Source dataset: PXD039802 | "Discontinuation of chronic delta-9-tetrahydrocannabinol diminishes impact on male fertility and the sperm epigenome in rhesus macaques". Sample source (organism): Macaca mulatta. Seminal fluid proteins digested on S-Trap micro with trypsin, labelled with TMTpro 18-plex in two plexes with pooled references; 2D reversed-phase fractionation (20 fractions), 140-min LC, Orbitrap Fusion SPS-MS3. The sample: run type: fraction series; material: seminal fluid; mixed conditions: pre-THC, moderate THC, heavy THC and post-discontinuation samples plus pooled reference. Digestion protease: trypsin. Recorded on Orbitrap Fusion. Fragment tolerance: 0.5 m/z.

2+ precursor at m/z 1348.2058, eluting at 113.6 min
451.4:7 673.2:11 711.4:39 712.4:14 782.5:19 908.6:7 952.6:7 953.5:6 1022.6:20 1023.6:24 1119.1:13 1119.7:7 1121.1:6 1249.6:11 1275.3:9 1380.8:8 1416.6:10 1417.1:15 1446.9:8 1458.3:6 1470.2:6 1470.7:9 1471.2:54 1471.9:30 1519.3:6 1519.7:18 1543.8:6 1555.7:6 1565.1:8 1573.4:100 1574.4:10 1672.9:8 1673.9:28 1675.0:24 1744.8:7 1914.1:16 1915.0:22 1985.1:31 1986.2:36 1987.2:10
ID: (tmtpro)-ADAMTLDGGLMYEAGLAPYK(tmtpro) 0.90
Monoisotopic mass: 2694.3894 Da; Precursor error: +2.8 ppm; Backbone bonds with an ion: 9 of 19; Neutral mass: 2694.397 Da
Matched peaks: y3 = 711.4, b17 M+1 = 1986.2, b17 = 1985.1, y13 = 1673.9, y13 M+1 = 1675.0, y7 = 1023.6, b16 M+1 = 1915.0, b7 = 1022.6, y4 = 782.5, b16 = 1914.1, y3 M+1 = 712.4, b10 = 1249.6, b11 = 1380.8, y10 = 1446.9, b13 = 1672.9, y6 = 952.6, y1 = 451.4, b12 = 1543.8